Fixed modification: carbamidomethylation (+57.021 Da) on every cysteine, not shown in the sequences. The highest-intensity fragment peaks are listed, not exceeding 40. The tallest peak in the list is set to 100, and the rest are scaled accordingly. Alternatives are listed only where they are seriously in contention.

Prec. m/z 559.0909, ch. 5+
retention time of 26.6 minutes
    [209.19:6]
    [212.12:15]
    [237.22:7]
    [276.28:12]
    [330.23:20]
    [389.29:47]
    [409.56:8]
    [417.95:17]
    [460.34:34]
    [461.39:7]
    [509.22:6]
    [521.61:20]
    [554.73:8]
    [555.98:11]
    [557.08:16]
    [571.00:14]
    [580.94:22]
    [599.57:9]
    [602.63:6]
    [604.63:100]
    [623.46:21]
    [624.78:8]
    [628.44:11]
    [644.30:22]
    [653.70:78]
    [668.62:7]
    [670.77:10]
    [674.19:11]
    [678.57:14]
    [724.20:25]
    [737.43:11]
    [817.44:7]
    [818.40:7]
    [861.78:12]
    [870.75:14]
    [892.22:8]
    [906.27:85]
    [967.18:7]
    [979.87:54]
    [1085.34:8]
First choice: HVYDRDLAAVGVGRTEAFPNYALTR [0.99]
Molecular formula: C124H191N37O37
Backbone bonds with an ion: 12 of 24
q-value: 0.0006
Protein: Cytochrome b-c1 complex subunit 1, mitochondrial (ucr-1, P98080)
Position in protein: 439-463
Protein's organism: Caenorhabditis elegans
Neutral mass: 2790.418 Da
Residues the ladder does not order: H1-V2, Y3-A9, V12-E16, T24-R25
Fragment matches:
- 209.19: a2
- 237.22: b2
- 276.28: y2
- 389.29: y3
- 417.95: y7++
- 460.34: y4
- 461.39: y4 isotope
- 521.61: b9++
- 571.00: b10++
- 580.94: b16+++
- 599.57: b11++
- 604.63: b17+++
- 623.46: y5
- 653.70: b18+++
- 668.62: b13-H2O++
- 737.43: y6
- 870.75: b16++
- 906.27: b17++
- 979.87: b18++
- 1085.34: b20++

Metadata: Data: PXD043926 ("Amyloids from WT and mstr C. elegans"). Organism of origin: Caenorhabditis elegans. Young adult worms homogenized in NP-40 lysis buffer, Benzonase-treated; insoluble pellet washed, amyloids recovered in water washes and salted out with 200 mM NaCl; trypsin and chymotrypsin digestion; Orbitrap Fusion Lumos LC-MS/MS. Sample conditions: strain: N2; genotype: wild type; material: whole worms; time: young adult; extract: amyloid enrichment (water-recovered, NaCl-precipitated insoluble fraction). Proteins were digested with trypsin. Instrument used: Orbitrap Fusion Lumos. Fragmentation used: HCD. MS2 resolution: low (0.5 m/z tolerance).